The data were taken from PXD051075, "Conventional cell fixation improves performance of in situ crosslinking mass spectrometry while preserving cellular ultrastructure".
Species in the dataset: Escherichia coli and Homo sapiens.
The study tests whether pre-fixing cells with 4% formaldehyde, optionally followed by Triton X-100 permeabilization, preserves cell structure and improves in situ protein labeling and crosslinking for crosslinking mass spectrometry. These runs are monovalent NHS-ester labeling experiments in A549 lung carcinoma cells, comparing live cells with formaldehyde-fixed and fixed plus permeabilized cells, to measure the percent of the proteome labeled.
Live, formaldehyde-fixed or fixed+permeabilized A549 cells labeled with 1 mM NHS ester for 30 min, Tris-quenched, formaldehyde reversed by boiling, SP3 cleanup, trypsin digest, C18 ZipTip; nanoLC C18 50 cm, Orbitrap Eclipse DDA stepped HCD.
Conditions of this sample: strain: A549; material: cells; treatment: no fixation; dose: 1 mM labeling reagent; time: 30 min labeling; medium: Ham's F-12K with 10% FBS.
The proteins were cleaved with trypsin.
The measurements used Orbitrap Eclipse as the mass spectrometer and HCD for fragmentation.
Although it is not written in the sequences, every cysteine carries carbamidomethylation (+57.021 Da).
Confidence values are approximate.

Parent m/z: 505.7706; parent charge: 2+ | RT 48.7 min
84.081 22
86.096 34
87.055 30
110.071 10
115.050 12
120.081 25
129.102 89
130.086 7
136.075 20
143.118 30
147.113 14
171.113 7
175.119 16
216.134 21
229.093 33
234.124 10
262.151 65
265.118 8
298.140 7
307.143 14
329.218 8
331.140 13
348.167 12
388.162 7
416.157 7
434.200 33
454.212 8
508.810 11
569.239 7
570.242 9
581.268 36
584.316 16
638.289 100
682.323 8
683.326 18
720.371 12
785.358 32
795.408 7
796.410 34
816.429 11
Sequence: SKLLDFCK (very high, 99%)
PTMs: only the fixed ones
Chemical formula: C45H75N11O13S
Monoisotopic mass: 1009.5267 Da
Mass error: -0.0 ppm
Intensity explained: 31%
Cleavages seen: 6 of 7
Order not shown by the fragments: S1-K2
Annotated peaks: 147.113 -> y1 | 307.143 -> y2 | 454.212 -> y3 | 569.239 -> y4 | 682.323 -> y5 | 795.408 -> y6 | 216.134 -> b2 | 329.218 -> b3 | 129.102 -> y1-18 | 130.086 -> y1-17 | 84.081 -> K-17 immonium | 86.096 -> L/I immonium | 120.081 -> F immonium